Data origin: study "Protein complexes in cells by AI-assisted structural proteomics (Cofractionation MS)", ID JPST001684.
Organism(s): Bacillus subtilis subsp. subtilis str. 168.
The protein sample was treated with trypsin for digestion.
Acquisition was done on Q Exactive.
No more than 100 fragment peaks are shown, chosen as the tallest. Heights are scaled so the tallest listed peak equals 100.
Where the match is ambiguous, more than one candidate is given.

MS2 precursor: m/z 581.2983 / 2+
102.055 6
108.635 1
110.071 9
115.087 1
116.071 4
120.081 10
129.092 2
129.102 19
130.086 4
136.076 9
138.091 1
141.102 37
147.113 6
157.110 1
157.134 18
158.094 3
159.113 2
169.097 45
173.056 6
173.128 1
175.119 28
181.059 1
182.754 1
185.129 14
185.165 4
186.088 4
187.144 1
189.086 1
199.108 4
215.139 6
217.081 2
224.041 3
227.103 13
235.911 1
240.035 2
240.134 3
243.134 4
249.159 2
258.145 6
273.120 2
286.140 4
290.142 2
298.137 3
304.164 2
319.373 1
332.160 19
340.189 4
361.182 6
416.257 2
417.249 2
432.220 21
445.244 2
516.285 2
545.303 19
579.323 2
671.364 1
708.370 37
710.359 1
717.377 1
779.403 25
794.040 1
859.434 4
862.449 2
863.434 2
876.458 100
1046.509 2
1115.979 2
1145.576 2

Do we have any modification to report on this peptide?
No.

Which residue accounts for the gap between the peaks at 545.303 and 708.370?
For a gap of 163.067, the match is tyrosine (Y), with residue mass 163.063.

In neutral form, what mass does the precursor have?
1160.582 Da, i.e. (m/z − 1.00728) × 2.

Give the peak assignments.
y1 = 175.12 | y2 = 290.14 | y3 = 361.18 | y4 = 432.22 | y5 = 545.30 | y6 = 708.37 | y7 = 779.40 | y8 = 876.46 | b2 = 173.06 | b3 = 286.14 | y1-H2O = 157.11 | y1-NH3 = 158.09 | y2-NH3 = 273.12 | y8-NH3 = 859.43 | a3 = 258.15 | internal PA-CO = 141.10 | internal LA-CO = 157.13 | internal PA = 169.10 | internal LA = 185.13 | internal PAY = 332.16 | internal IPAY = 445.24 | internal PAYLA = 516.29 | immonium Y = 136.08

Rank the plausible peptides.
1) DGIPAYLAADR (99%)

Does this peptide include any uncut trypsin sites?
No, none.

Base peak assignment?
m/z 876.458 is y8: the last 8 residues (PAYLAADR), charge 1+.